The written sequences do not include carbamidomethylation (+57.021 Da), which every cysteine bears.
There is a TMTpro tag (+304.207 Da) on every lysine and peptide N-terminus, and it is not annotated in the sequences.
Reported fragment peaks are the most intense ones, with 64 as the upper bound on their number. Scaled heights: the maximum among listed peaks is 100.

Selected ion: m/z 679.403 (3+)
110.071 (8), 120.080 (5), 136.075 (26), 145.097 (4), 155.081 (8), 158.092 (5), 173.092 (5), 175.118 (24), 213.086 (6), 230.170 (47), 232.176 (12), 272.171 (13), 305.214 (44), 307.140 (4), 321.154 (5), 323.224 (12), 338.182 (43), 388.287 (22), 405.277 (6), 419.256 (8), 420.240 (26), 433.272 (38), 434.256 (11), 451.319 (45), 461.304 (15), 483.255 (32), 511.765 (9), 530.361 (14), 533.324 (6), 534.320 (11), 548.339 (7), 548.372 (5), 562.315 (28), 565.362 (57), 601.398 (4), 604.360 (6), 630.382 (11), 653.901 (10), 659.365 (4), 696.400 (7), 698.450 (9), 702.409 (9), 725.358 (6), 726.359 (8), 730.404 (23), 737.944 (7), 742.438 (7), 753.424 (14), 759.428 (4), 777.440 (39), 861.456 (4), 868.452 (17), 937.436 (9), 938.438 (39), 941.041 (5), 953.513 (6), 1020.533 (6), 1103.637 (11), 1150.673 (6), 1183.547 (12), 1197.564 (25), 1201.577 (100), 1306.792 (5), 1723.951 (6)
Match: QEPAPKPN(+0.98)NK, 0.98
Cleavages seen: 7 of 9; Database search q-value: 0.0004; Organism: Mus musculus; Order taken from the database: P5-K6, P7-N8
Fragment ions: 305.214 = tag ion, 405.277 = a1, 433.272 = b1, 451.319 = y1, 534.320 = a2, 548.339 = y2-NH3, 562.315 = b2, 565.362 = y2, 601.398 = internal-APK, 630.382 = b6^2, 653.901 = y6^2, 659.365 = b3, 698.450 = internal-PAPK, 702.409 = a4, 730.404 = b4, 737.944 = y8^2, 742.438 = internal-PKPN(+0.98), 759.428 = y4-H2O, 777.440 = y4, 1306.792 = y6

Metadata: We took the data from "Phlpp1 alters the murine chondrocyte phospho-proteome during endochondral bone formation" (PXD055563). Organism(s): Mus musculus. Cleaved with trypsin. Instrument: Orbitrap Fusion Lumos.